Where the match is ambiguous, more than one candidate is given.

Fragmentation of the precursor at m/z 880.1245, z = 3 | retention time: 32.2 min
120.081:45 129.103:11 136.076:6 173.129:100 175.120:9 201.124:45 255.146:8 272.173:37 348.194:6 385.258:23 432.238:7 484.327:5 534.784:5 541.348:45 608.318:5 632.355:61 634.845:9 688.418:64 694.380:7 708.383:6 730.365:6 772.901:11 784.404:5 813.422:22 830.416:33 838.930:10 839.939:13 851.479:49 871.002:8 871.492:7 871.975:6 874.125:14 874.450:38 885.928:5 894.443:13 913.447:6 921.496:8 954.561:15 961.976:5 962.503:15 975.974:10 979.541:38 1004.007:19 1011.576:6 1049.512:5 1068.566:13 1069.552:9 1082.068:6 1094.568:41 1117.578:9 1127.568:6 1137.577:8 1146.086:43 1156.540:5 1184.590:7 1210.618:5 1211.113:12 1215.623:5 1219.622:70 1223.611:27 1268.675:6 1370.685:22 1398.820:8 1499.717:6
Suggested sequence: SLFGARPPKGQEFEDQYFGVIPR
Confidence in the match: almost certain, 99%
Elemental formula: C122H180N32O34 | Calculated monoisotopic mass: 2637.3340 Da | Mass error: +6.7 ppm | Matched intensity: 86% | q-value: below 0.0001 | Order not fixed by the main ion series: S1-L2, P7-K9
Matched peaks: 120.081 [imm F]; 136.076 [imm Y]; 173.129 [a2]; 175.120 [y1]; 201.124 [b2]; 255.146 [y2-NH3]; 272.173 [y2]; 348.194 [b3]; 385.258 [y3]; 432.238 [internal-FGAR]; 484.327 [y4]; 541.348 [y5]; 632.355 [b6]; 634.845 [b12++]; 688.418 [y6]; 708.383 [b13++]; 772.901 [b14++]; 813.422 [y21+++]; 830.416 [b15++]; 851.479 [y7]; 874.125 [p-H2O+++]; 874.450 [p-NH3+++]; 885.928 [b16-NH3++]; 894.443 [b16++]; 954.561 [b9]; 975.974 [b17++]; 979.541 [y8]; 1004.007 [y17++]; 1011.576 [b10]; 1049.512 [b18++]; 1082.068 [y18++]; 1094.568 [y9]; 1117.578 [y19++]; 1137.577 [y20-NH3++]; 1146.086 [y20++]; 1210.618 [y21-H2O++]; 1211.113 [y21-NH3++]; 1219.622 [y21++]; 1223.611 [y10]; 1268.675 [b12]; 1370.685 [y11]; 1499.717 [y12]

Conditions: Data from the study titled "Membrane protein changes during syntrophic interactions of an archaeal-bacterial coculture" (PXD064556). Species in the dataset: Nitratidesulfovibrio vulgaris str. Hildenborough and Methanococcus maripaludis S2. The sample: material: whole cells; medium: CCMA medium, anaerobic, 37 °C; time: stationary phase. Protein cleavage by trypsin. Setup: Orbitrap Exploris 480, HCD.